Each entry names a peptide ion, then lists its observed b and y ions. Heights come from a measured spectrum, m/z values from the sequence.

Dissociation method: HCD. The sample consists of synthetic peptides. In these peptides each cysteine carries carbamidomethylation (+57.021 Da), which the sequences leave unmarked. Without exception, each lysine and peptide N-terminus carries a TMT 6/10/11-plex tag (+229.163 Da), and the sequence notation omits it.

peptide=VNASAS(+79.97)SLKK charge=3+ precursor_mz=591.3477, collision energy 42
mass 329.239 intensity 90 id b_1;
mass 367.270 intensity 21 id y_2²⁺;
mass 376.276 intensity 100 id y_1;
mass 423.812 intensity 10 id y_3²⁺;
mass 443.282 intensity 54 id b_2;
mass 467.328 intensity 41 id y_4²⁺;
mass 514.319 intensity 35 id b_3;
mass 601.351 intensity 33 id b_4;
mass 672.388 intensity 16 id b_5;
mass 733.534 intensity 11 id y_2

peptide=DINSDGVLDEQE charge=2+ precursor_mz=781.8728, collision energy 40
mass 148.060 intensity 10 id y_1;
mass 276.119 intensity 7 id y_2;
mass 345.197 intensity 39 id b_1;
mass 458.281 intensity 22 id b_2;
mass 572.324 intensity 27 id b_3;
mass 659.356 intensity 10 id b_4;
mass 774.383 intensity 50 id b_5;
mass 831.405 intensity 100 id b_6;
mass 930.473 intensity 39 id b_7;
mass 1043.557 intensity 6 id b_8;
mass 1158.584 intensity 9 id b_9

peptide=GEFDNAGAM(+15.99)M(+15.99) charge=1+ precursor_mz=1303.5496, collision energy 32
mass 287.192 intensity 4 id b_1;
mass 313.089 intensity 4 id y_2;
mass 416.234 intensity 18 id b_2;
mass 512.184 intensity 1 id y_5;
mass 563.303 intensity 13 id b_3;
mass 678.330 intensity 100 id b_4;
mass 792.373 intensity 52 id b_5;
mass 863.410 intensity 46 id b_6;
mass 920.431 intensity 44 id b_7;
mass 991.468 intensity 59 id b_8;
mass 1138.504 intensity 6 id b_9